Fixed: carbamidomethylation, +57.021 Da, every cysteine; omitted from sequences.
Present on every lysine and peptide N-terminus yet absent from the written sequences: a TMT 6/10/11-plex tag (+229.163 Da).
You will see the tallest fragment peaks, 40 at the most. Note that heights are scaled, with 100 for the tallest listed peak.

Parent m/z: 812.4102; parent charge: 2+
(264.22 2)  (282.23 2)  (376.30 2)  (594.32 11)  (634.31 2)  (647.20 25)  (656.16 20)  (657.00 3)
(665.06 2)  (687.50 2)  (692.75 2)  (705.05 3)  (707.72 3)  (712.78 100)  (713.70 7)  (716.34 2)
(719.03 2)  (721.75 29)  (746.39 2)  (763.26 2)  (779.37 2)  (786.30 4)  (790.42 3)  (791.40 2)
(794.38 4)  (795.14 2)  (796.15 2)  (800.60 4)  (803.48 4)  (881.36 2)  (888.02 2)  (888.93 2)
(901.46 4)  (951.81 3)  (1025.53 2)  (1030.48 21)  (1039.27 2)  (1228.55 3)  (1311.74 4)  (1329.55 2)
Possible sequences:
  QEWLDEPTTLY | 99%
Modified residues: only the fixed ones
Molecular formula: C72[13C]4H111N14[15N]O24
Monoisotopic mass: 1622.8031 Da
Intensity explained: 25%
Protein match: Radial spoke head protein 9 homolog (PAPYR_6266, A0ABQ8UFW8)
Protein's organism: Paratrimastix pyriformis
Peptide ends: one end was not made by the enzyme
Stretches of unproven order: Q1-L4, P7-T8, L10-Y11
Explained peaks:
| m/z | ion |
|---|---|
| 594.32 | y5 |
| 786.30 | b4 |
| 901.46 | b5 |
| 1030.48 | b6 |
| 1228.55 | b8 |
| 1329.55 | b9 |
| 656.16 | b3-NH3 |
| 1311.74 | b9-H2O |
| 803.48 | prec-H2O++ |
| 657.00 | b3-NH3 13C |

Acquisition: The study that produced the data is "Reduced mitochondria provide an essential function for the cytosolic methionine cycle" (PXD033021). Source organism: Paratrimastix pyriformis. Recorded for this sample: material: cells; tmt channels: differential centrifugation subcellular fractions (LOPIT). Protein digestion was performed with trypsin. Instrument and fragmentation method: Orbitrap Fusion, CID. Fragment m/z values are accurate only to about 0.5.